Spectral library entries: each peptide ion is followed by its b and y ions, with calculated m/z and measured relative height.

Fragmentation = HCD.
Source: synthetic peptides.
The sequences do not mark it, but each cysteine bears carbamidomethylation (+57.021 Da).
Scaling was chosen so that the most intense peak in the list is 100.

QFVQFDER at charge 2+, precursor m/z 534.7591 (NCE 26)
175.119 11 y1
276.134 23 b2
304.162 88 y2
347.661 13 y5^2
375.203 22 b3
397.196 15 y6^2
419.188 31 y3
470.730 2 y7^2
503.261 2 b4
566.257 86 y4
694.315 100 y5
765.357 2 b6
793.384 81 y6
940.452 11 y7

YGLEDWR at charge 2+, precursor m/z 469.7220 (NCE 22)
175.119 4 y1
221.092 47 b2
334.176 15 b3
359.680 26 y5^2
361.198 56 y2
388.190 2 y6^2
463.219 8 b4
476.225 29 y3
578.246 17 b5
605.268 65 y4
718.352 58 y5
775.373 100 y6

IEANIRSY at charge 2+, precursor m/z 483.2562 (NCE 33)
182.081 3 y1
243.134 25 b2
269.113 2 y2
314.171 2 b3
425.214 7 y3
538.298 7 y4
652.341 16 y5
723.378 100 y6
852.421 53 y7

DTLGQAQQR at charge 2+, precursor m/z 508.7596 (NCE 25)
175.119 5 y1
217.082 26 b2
303.178 9 y2
315.670 4 y5^2
330.166 6 b3
344.180 2 y6^2
387.187 8 b4
400.722 50 y7^2
431.236 15 y3
451.246 3 y8^2
502.273 38 y4
515.246 5 b5
586.283 4 b6
630.332 20 y5
687.353 100 y6
714.342 1 b7
800.437 22 y7

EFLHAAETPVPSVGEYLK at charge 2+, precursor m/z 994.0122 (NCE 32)
147.113 11 y1
260.197 8 y2
277.118 9 b2
390.202 2 b3
423.260 10 y3
527.261 28 b4
552.303 6 y4
598.298 30 b5
609.324 21 y5
640.320 1 b12^2
669.336 17 b6
708.393 5 y6
718.364 5 b14^2
795.425 4 y7
798.378 18 b7
799.415 14 y15^2
855.957 3 y16^2
864.417 1 b16^2
892.477 100 y8
899.426 16 b8
991.546 3 y9
996.479 3 b9
1088.599 27 y10
1095.547 19 b10
1189.646 15 y11
1279.632 1 b12
1318.689 8 y12
1389.726 21 y13
1460.763 17 y14
1564.764 2 b15
1597.822 2 y15

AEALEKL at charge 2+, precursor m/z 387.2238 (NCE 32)
132.102 33 y1
201.087 100 b2
251.665 3 y4^2
260.197 94 y2
272.124 15 b3
389.239 35 y3
502.324 16 y4
573.361 52 y5
702.403 8 y6

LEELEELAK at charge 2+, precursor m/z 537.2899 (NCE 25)
147.113 3 y1
218.150 4 y2
243.134 58 b2
331.234 3 y3
372.177 13 b3
460.277 6 y4
480.748 2 y8^2
485.261 3 b4
589.319 15 y5
614.303 2 b5
702.403 23 y6
743.346 1 b6
831.446 100 y7
960.488 27 y8

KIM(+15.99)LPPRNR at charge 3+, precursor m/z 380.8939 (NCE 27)
175.119 17 y1
242.186 2 b2
289.162 2 y2
320.188 26 y5^2
376.730 20 y6^2
389.222 1 b3
450.248 77 y7^2
483.781 1 b8^2
502.306 7 b4
506.790 100 y8^2
542.316 3 y4
639.369 8 y5
752.453 2 y6

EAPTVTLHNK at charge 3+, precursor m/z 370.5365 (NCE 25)
147.113 6 y1
199.611 3 y3^2
201.087 8 b2
261.156 11 y2
306.677 14 y5^2
356.211 17 y6^2
398.215 22 y3
406.735 31 y7^2
455.261 100 y8^2
511.299 11 y4
612.346 50 y5
711.415 28 y6
812.462 22 y7

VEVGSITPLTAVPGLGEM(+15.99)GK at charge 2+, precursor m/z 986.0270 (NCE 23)
204.134 2 y2
229.118 4 b2
328.187 2 b3
351.170 2 y3
385.208 3 b4
472.240 5 b5
537.234 8 y5
585.324 16 b6
643.345 5 y13^2
686.372 29 b7
693.869 5 y14^2
707.339 2 y7
783.425 2 b8
793.927 1 y16^2
804.392 100 y8
822.437 6 y17^2
871.971 16 y18^2
896.509 5 b9
903.460 16 y9
974.498 11 y10
997.556 4 b10
1068.594 8 b11
1075.545 10 y11
1167.662 27 b12
1188.629 2 y12
1285.682 70 y13
1386.730 33 y14
1434.820 2 b15
1499.814 4 y15

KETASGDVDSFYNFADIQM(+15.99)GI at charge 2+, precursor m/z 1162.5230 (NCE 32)
132.102 3 y1
189.123 23 y2
258.145 9 b2
336.159 100 y3
359.193 7 b3
430.230 10 b4
464.217 53 y4
495.722 1 b10^2
517.262 8 b5
569.257 2 b11^2
574.283 4 b6
577.301 9 y5
650.788 3 b12^2
689.310 23 b7
692.328 4 y6
707.810 5 b13^2
763.365 5 y7
781.344 9 b14^2
788.378 18 b8
816.862 2 b15^2
874.376 6 b16^2
903.405 21 b9
910.434 3 y8
990.437 7 b10
1024.477 2 y9
1068.465 1 b19^2
1137.506 14 b11
1300.569 7 b12
1414.612 1 b13

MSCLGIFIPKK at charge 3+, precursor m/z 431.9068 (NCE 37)
147.113 12 y1
186.634 2 y3^2
219.080 4 b2
275.208 19 y2
372.261 100 y3
379.110 6 b3
485.345 11 y4
549.216 4 b5
632.413 9 y5
745.497 2 y6
802.519 9 y7
915.603 4 y8

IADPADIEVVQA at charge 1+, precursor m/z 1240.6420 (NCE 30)
218.114 9 y2
300.155 18 b3
317.182 6 y3
397.208 66 b4
468.245 13 b5
583.272 83 b6
696.356 78 b7
825.399 100 b8
924.467 69 b9
1023.536 12 b10